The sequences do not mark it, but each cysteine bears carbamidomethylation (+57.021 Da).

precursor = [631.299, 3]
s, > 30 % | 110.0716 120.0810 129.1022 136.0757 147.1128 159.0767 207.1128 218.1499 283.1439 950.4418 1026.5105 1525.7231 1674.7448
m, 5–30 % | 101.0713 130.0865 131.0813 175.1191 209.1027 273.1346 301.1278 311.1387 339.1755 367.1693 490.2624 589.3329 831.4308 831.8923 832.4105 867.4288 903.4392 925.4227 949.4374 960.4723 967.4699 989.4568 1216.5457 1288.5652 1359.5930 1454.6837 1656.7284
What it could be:
1) SAAHASLHQYAEALSDAK, carrying a sodium ion in place of a proton (+21.982 Da) at an undetermined site	good, 90%
Peaks accounted for: y1 +K at 147.1128 | y2 +A at 218.1499 | y9 at 989.4568 | y13 at 1454.6837 | y14 +A at 1525.7231 | y15^2+ +H at 831.8923 | b2 +SA at 159.0767 | b4 +AH at 367.1693 | b9 at 903.4392 | b12 +YAE[+21.9819] at 1288.5652 | b13 +A at 1359.5930 | b16 +LSD at 1674.7448 | y1-H2O at 129.1022 | y1-NH3 at 130.0865 | b16-H2O at 1656.7284 | a2 at 131.0813 | a4 at 339.1755 | int. AH at 209.1027 | imm. Q at 101.0713 | imm. H at 110.0716 | imm. Y at 136.0757

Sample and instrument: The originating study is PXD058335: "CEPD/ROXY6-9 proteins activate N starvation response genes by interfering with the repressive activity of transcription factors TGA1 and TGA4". The sample was obtained from Arabidopsis thaliana. Recorded for this sample: strain: Col-0; material: root; treatment: biotin 150 µM, 1 h; extract: streptavidin pull-down of biotinylated proteins. Proteolysis: trypsin. Note that the instrument was Q Exactive HF. Peaks come from MaxQuant's processed lists, in which most multiply charged fragments are given as 1+.